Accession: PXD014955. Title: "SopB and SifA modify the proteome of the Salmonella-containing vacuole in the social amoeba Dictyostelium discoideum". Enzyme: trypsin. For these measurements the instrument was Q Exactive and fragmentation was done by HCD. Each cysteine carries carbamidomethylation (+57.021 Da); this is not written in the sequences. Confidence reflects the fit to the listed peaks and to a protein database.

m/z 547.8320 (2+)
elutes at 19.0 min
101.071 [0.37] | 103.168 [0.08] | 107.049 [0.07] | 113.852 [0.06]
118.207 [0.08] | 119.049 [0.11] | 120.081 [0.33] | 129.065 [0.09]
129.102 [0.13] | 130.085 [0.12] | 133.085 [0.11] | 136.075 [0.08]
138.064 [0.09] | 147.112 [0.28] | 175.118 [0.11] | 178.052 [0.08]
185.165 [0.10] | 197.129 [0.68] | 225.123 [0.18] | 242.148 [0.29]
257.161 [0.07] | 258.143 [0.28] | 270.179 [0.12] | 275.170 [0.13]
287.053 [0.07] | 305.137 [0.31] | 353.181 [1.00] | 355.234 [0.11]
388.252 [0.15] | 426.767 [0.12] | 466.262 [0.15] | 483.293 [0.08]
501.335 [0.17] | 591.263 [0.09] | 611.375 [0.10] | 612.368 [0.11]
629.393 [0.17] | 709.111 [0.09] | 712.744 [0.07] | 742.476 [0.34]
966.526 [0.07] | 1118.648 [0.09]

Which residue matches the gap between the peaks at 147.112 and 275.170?
The spacing comes out at 128.058. That corresponds to glutamine (Q), residue mass 128.059.

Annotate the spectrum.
{"147.112": "y1 +K", "275.170": "y2 +Q", "388.252": "y3 +L", "501.335": "y4 +L", "629.393": "y5 +Q", "742.476": "y6 +L", "225.123": "b2 +(pyro)-QI", "353.181": "b3 +Q", "466.262": "b4 +L", "129.102": "y1-H2O", "130.085": "y1-NH3", "257.161": "y2-H2O", "258.143": "y2-NH3", "612.368": "y5-NH3", "197.129": "a2", "242.148": "int(IQ)", "355.234": "int(IQL)", "101.071": "imm(Q)"}

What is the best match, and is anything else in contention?
1) (pyro)-QIQLQLLQK (99%)

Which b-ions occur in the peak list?
b2, b3 and b4.

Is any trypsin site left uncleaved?
No site was missed.

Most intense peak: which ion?
For m/z 353.181, the assignment is b3: the first 3 residues (QIQ), charge 1+.